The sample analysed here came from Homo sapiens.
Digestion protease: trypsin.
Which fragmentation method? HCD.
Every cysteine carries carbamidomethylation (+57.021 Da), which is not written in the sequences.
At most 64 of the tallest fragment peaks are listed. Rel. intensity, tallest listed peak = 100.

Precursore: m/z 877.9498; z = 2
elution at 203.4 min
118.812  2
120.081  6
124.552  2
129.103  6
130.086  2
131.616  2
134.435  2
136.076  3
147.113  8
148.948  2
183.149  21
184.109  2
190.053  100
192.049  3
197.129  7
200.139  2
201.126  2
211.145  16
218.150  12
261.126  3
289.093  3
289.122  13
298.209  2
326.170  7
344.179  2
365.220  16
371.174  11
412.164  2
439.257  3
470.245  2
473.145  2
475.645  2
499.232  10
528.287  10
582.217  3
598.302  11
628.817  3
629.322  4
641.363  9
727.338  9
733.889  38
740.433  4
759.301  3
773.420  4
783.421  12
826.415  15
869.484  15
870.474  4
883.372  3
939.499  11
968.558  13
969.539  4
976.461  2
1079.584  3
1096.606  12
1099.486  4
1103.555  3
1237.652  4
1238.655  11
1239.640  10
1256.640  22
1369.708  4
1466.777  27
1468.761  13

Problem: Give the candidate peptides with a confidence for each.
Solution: (ac)-M(ox)VPLCQVEVLYFAK
ID confidence: 0.99
Other candidates: none

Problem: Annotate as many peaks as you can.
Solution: y1+ = 147.113 | y2+ = 218.150 | y3+ = 365.220 | y4+ = 528.287 | y5+ = 641.363 | y6+ = 740.433 | y7+ = 869.484 | y8+ = 968.558 | y9+ = 1096.606 | y10+ = 1256.640 | y10++ = 628.817 | y11+ = 1369.708 | y12+ = 1466.777 | y12++ = 733.889 | y13++ = 783.421 | b1+ = 190.053 | b2+ = 289.122 | y1-H2O+ = 129.103 | y1-NH3+ = 130.086 | y2-H2O+ = 200.139 | y2-NH3+ = 201.126 | y9-NH3+ = 1079.584 | a2+ = 261.126 | internal-PL-CO = 183.149 | internal-VP = 197.129 | internal-PL = 211.145 | internal-PLC = 371.174 | internal-VPLC = 470.245 | internal-PLCQ = 499.232 | internal-PLCQV = 598.302 | imm. F = 120.081 | imm. Y = 136.076 | y10++ iso1 = 629.322

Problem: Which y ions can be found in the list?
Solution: y1, y2, y3, y4, y5, y6, y7, y8, y9, y10, y11, y12 and y13.